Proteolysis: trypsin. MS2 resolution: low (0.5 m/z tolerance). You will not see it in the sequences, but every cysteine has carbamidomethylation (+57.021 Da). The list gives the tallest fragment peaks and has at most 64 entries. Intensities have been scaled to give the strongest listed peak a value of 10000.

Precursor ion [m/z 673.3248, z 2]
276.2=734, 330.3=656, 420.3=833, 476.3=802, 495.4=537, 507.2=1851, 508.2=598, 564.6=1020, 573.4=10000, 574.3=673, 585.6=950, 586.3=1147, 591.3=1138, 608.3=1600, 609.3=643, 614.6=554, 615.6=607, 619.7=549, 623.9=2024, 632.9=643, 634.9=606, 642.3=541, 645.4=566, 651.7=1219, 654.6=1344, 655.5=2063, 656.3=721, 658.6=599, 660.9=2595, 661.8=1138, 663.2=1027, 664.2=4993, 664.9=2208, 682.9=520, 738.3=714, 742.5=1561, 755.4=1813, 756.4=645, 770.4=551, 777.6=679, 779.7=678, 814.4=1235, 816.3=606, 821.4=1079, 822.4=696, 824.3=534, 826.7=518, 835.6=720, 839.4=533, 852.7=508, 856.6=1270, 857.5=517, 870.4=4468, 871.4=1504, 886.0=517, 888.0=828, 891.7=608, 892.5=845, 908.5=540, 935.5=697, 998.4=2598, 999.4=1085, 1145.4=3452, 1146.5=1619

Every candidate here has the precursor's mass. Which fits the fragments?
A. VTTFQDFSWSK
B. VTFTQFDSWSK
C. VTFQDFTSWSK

Answer: C
Series b and y, matched ions: 7 for A, 7 for B and 13 for C.

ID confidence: very strong, 99%
Identified fragments:
330.3 → b(3)-H2O
420.3 → y(3)
476.3 → b(4)
507.2 → y(4)
508.2 → y(4) M+1
573.4 → y(9)++
591.3 → b(5)
608.3 → y(5)
609.3 → y(5) M+1
623.9 → y(10)++
664.2 → parent-H2O++
755.4 → y(6)
756.4 → y(6) M+1
821.4 → b(7)-H2O
839.4 → b(7)
870.4 → y(7)
871.4 → y(7) M+1
908.5 → b(8)-H2O
998.4 → y(8)
999.4 → y(8) M+1
1145.4 → y(9)
1146.5 → y(9) M+1